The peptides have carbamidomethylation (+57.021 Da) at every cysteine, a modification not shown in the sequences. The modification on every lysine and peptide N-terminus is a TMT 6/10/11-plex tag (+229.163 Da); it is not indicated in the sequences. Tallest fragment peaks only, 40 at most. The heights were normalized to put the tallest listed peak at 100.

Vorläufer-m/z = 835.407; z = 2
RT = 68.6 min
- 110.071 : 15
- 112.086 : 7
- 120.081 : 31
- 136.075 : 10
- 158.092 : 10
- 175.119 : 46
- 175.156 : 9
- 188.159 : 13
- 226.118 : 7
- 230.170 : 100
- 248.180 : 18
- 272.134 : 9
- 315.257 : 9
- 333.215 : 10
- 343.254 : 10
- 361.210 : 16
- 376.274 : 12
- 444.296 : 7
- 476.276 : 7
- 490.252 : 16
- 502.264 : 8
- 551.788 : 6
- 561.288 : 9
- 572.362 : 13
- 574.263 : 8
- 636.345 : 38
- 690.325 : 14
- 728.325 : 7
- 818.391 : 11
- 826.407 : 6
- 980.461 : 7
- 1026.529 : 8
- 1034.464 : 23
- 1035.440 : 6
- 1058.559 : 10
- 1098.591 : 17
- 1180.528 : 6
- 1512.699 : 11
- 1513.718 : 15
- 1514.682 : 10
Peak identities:
  175.119 y1 +R
  636.345 y5
  361.210 b1 +M
  490.252 b2 +E
  561.288 b3 +A
  690.325 b4 +E
  818.391 b5 +Q
  1034.464 b7 +TD
  158.092 y1-17
  272.134 y2-17
  333.215 a1
  826.407 precursor-18^2
  112.086 imm. R-17
  120.081 imm. F
  230.170 intact tag
Top candidate: MEAEQTDLSFNR 99%
Modified residues: only the fixed ones
Theoretical neutral mass: 1668.7980 Da
Matched intensity: 58%
From protein: Beta-2-microglobulin (B2M, Q5MGS7)
Species: Felis catus
Observed mass: 1668.799 Da
Residues whose order the peaks leave open: T6-D7, L8-N11

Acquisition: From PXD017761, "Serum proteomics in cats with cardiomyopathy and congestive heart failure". Taxonomy: Felis catus. The study looks for serum protein biomarkers of feline primary cardiomyopathy with congestive heart failure. Serum from cats with cardiomyopathy and congestive heart failure, cats with asymptomatic cardiomyopathy and healthy cats was compared by TMT-based quantitative proteomics. Each run is a TMT sixplex pool of five samples plus a pooled internal standard. Sample details: material: serum. Protein cleavage by trypsin. Instrument of acquisition: Q Exactive.